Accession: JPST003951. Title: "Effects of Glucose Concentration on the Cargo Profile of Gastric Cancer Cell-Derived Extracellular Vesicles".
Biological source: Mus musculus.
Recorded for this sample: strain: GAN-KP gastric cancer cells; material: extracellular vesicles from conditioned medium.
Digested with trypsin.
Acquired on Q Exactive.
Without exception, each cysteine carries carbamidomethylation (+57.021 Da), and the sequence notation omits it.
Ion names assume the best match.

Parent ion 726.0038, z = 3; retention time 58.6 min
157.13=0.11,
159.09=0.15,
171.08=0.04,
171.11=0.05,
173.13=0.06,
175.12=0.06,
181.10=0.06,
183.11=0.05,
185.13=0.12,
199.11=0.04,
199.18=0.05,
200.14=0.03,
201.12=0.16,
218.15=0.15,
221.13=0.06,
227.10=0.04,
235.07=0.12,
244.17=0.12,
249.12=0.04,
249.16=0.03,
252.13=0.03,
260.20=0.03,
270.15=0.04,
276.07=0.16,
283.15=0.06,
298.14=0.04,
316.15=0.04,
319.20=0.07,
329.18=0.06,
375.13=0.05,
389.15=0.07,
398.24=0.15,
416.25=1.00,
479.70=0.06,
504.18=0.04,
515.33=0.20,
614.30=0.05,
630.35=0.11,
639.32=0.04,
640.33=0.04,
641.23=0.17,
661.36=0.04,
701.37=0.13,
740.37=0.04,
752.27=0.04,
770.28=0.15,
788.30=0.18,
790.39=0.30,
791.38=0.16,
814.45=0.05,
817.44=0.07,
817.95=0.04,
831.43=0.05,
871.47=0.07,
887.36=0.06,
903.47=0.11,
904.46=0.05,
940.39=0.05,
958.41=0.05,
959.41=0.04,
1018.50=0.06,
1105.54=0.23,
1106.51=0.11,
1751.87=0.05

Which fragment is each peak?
[(157.13, "int(AL-CO)"), (171.08, "b2-CH4SO"), (171.11, "int(VA)"), (181.10, "int(PT-H2O)"), (185.13, "int(AL)"), (199.11, "int(PT)"), (200.14, "y2-H2O"), (201.12, "y2-NH3"), (218.15, "y2"), (235.07, "b2"), (249.16, "y5-H2O++"), (252.13, "int(PTA-H2O)"), (270.15, "int(PTA)"), (276.07, "int(CD)"), (298.14, "int(LSD-H2O)"), (316.15, "int(LSD)"), (319.20, "y3"), (375.13, "int(CDV)"), (389.15, "int(DIC)"), (398.24, "y4-H2O"), (416.25, "y4"), (504.18, "int(DICD)"), (515.33, "y5"), (630.35, "y6"), (641.23, "b6"), (770.28, "b7-H2O"), (788.30, "b7"), (790.39, "y7"), (887.36, "b8"), (903.47, "y8"), (940.39, "b9-H2O"), (958.41, "b9"), (1018.50, "y9"), (1105.54, "y10")]

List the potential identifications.
M[Oxidation]SSFGDFVALSDICDVPTAK
Match confidence: confident

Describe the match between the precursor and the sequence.
Theory gives m/z 726.0027; the error is then +1.5 ppm.

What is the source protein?
Bifunctional purine biosynthesis protein ATIC (Atic, Q9CWJ9), residues 312 to 331.